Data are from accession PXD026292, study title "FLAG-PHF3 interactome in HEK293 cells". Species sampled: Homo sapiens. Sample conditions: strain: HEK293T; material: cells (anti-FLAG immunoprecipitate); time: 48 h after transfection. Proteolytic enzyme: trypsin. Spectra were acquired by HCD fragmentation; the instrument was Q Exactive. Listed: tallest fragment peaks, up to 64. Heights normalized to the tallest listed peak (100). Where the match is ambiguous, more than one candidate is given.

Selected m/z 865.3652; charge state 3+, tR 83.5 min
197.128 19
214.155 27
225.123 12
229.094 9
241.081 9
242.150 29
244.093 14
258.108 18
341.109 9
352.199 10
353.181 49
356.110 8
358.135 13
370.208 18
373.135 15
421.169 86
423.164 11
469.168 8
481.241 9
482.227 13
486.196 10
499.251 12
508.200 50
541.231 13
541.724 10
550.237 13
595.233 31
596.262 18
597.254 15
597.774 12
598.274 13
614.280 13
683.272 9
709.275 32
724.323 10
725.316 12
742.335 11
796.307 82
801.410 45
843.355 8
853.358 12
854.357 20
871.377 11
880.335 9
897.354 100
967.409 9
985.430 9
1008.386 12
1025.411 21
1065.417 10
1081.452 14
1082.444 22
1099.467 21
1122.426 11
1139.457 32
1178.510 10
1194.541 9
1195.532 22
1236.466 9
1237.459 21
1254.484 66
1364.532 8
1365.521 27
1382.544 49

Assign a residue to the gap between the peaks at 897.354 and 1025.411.
Gap: 128.057 | Match: glutamine (Q) | Residue mass: 128.059

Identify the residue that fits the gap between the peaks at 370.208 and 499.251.
The gap equals 129.043 and corresponds to glutamate (E), which has a residue mass of 129.043.

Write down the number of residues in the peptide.
22 residues.

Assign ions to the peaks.
* 421.169 = y3 +PC(mmts)R
* 508.200 = y4 +S
* 595.233 = y5 +S
* 709.275 = y6 +N
* 796.307 = y7 +S
* 897.354 = y8 +T
* 1025.411 = y9 +Q
* 1139.457 = y10 +N
* 1254.484 = y11 +D
* 1382.544 = y12 +Q
* 242.150 = b2 +QL
* 370.208 = b3 +Q
* 499.251 = b4 +E
* 614.280 = b5 +D
* 742.335 = b6 +Q
* 871.377 = b7 +E
* 985.430 = b8 +N
* 1099.467 = b9 +N
* 880.335 = y8-17
* 1008.386 = y9-17
* 1122.426 = y10-17
* 1236.466 = y11-18
* 1237.459 = y11-17
* 1364.532 = y12-18
* 1365.521 = y12-17
* 225.123 = b2-17
* 352.199 = b3-18
* 353.181 = b3-17
* 481.241 = b4-18
* 482.227 = b4-17
* 596.262 = b5-18
* 597.254 = b5-17
* 724.323 = b6-18
* 725.316 = b6-17
* 854.357 = b7-17
* 967.409 = b8-18
* 1081.452 = b9-18
* 1082.444 = b9-17
* 1194.541 = b10-18
* 1195.532 = b10-17
* 214.155 = a2
* 229.094 = internal NN
* 244.093 = internal DQ
* 258.108 = internal QE
* 358.135 = internal ENN
* 373.135 = internal QED
* 486.196 = internal QENN

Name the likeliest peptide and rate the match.
* QLQEDQENNLQDNQTSNSSPC(mmts)R (prob. 0.99)